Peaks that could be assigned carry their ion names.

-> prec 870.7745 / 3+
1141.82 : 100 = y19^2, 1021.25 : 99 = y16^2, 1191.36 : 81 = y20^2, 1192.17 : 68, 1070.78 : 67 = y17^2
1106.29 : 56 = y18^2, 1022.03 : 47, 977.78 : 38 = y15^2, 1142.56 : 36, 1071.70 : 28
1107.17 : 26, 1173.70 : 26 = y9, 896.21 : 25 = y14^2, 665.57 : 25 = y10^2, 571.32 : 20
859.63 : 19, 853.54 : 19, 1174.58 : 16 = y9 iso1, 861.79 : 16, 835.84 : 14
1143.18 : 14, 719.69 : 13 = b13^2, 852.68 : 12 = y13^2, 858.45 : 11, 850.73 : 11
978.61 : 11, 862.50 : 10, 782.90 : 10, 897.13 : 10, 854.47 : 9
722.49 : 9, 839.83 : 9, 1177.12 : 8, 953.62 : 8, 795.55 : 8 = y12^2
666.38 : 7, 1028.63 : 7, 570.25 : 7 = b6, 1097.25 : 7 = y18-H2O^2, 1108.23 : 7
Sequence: TQVAAVSYSNFIRPEFQFNTYK
How sure: secure
Monoisotopic mass: 2609.2914 Da
Precursor error: +3.9 ppm
Matched intensity: 57%
Backbone bonds with an ion: 11 of 21
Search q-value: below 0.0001
Measured neutral mass: 2609.302 Da

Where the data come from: Organism of origin: Magallana gigas. Digestion protease: trypsin. Fragment m/z values are accurate only to about 0.5.